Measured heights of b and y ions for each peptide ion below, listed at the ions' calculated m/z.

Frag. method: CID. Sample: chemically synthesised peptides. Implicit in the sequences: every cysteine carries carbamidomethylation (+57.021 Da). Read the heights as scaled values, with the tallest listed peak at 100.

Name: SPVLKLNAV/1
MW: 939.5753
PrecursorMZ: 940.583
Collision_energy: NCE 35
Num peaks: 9
284.160 5 b3
397.245 15 b4
525.340 18 b5
544.345 15 y5
638.424 54 b6
657.429 22 y6
752.466 42 b7
756.498 4 y7
823.504 100 b8

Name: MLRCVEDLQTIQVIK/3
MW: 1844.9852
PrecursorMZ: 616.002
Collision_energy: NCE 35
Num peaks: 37
201.120 2 b3++
244.166 2 y4++
245.132 3 b2
260.197 9 y2
300.708 1 y5++
330.670 3 b5++
351.231 2 y6++
359.265 10 y3
395.191 7 b6++
401.233 5 b3
415.261 13 y7++
452.704 23 b7++
471.803 12 y8++
487.324 21 y4
509.246 55 b8++
529.316 6 y9++
573.276 77 b9++
593.838 17 y10++
600.408 34 y5
623.800 10 b10++
643.372 3 y11++
660.332 9 b5
680.342 13 b11++
701.456 59 y6
723.387 2 y12++
744.371 20 b12++
789.375 9 b6
793.905 56 b13++
801.438 9 y13++
829.514 43 y7
850.447 100 b14++
857.980 5 y14++
904.402 20 b7
942.598 3 y8
1017.486 14 b8
1057.625 3 y9
1145.544 3 b9

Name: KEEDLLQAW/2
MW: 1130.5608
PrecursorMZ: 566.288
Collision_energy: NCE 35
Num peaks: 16
205.097 48 y1
258.145 3 b2
276.134 61 y2
387.187 12 b3
404.193 34 y3
428.724 24 b7++
464.243 18 b8++
502.214 5 b4
517.277 25 y4
615.298 30 b5
630.361 3 y5
728.383 53 b6
745.388 4 y6
856.441 100 b7
874.430 2 y7
927.478 90 b8